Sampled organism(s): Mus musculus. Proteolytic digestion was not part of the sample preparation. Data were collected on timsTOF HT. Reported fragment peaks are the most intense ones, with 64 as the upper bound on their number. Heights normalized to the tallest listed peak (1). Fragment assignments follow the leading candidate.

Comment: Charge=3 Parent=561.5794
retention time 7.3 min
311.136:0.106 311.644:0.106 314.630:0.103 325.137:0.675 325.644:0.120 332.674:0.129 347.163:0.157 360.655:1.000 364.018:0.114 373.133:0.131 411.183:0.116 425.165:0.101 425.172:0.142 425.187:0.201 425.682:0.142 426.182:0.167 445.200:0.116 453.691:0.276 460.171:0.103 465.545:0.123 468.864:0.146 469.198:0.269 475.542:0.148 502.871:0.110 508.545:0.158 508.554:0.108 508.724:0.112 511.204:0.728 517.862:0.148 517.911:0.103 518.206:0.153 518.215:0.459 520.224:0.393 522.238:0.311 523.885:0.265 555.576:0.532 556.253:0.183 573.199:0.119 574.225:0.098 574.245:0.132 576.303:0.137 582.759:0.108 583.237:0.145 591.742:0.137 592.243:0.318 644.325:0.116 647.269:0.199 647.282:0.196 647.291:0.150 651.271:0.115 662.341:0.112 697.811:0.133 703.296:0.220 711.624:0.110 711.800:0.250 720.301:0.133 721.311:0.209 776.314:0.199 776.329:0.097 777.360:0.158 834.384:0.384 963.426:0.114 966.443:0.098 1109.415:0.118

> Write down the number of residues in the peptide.
Number of residues: 15.

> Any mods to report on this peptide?
Yes, cyclisation to pyroglutamate on the N-terminus.

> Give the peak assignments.
b5^2 at 325.137, b6^2 at 360.655, int. AEGD at 373.133, b7^2 at 425.172, b8^2 at 453.691, y10-H2O^2 at 508.724, b9^2 at 511.204, b4 at 520.224, precursor-H2O^3 at 555.576, b11-H2O^2 at 574.225, b11^2 at 583.237, y6-H2O at 644.325, b12^2 at 647.282, y6 at 662.341, b13-NH3^2 at 703.296, b13^2 at 711.800, b6 at 720.301, b14^2 at 776.314, y7 at 777.360, y8 at 834.384, y9 at 963.426

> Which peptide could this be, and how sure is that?
[Gln->pyro-Glu]-QRDHEAEGDSGKEEL
Posterior probability: 0.99

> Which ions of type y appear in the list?
y6, y7, y8 and y9.

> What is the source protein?
Endoplasmic reticulum resident protein 27 (Erp27, Q9D8U3), residues 258 to 272.

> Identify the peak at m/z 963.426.
It is y9 at m/z 963.426: the last 9 residues (EGDSGKEEL), charge 1+.